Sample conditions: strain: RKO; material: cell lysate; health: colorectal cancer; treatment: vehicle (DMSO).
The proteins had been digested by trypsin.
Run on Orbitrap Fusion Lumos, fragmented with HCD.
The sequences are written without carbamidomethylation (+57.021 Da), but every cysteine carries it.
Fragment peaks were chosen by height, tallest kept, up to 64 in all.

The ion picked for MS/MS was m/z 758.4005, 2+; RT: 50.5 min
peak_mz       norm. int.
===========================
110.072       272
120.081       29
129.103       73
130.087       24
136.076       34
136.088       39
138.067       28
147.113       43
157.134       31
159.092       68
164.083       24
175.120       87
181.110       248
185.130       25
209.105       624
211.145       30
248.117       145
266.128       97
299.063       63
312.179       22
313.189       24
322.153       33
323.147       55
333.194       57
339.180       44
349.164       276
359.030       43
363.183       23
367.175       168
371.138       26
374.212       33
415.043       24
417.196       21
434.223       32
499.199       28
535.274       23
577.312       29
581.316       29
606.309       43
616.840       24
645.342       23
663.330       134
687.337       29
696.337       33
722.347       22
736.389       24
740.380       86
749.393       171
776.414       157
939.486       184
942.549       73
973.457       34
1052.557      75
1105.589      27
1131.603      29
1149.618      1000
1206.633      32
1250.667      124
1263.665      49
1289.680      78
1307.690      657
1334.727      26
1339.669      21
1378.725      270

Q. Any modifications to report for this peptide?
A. No modification to report.

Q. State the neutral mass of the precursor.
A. In daltons, 1514.786, from (m/z − 1.00728) × 2.

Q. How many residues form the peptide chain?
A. The peptide is 15 residues long.

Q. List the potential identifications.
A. HAGTPLYLGATAGMR
How sure: near certain, 99%

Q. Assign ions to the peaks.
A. immonium H (110.072), immonium Y (136.076), y1 (175.120), a2 (181.110), b2 (209.105), internal PL (211.145), b3-H2O (248.117), b3 (266.128), a4 (339.180), b4-H2O (349.164), y3 (363.183), b4 (367.175), internal PLY (374.212), y4-NH3 (417.196), y4 (434.223), y5 (535.274), b6 (577.312), y6 (606.309), y13-H2O^2 (645.342), y7 (663.330), b7 (740.380), precursor-H2O^2 (749.393), y8 (776.414), y9 (939.486), y10 (1052.557), y11-H2O (1131.603), y11 (1149.618), y12 (1250.667), y13-H2O (1289.680), y13 (1307.690), y14 (1378.725)

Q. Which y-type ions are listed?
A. y1, y3, y4, y5, y6, y7, y8, y9, y10, y11, y12, y13 and y14.

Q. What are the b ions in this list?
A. b2, b3, b4, b6 and b7.

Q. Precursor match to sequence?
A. Compared with the calculated m/z (758.3905), the error amounts to +13.2 ppm.

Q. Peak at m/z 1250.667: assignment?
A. That's y12 at m/z 1250.667, in other words the last 12 residues (TPLYLGATAGMR), charge 1+.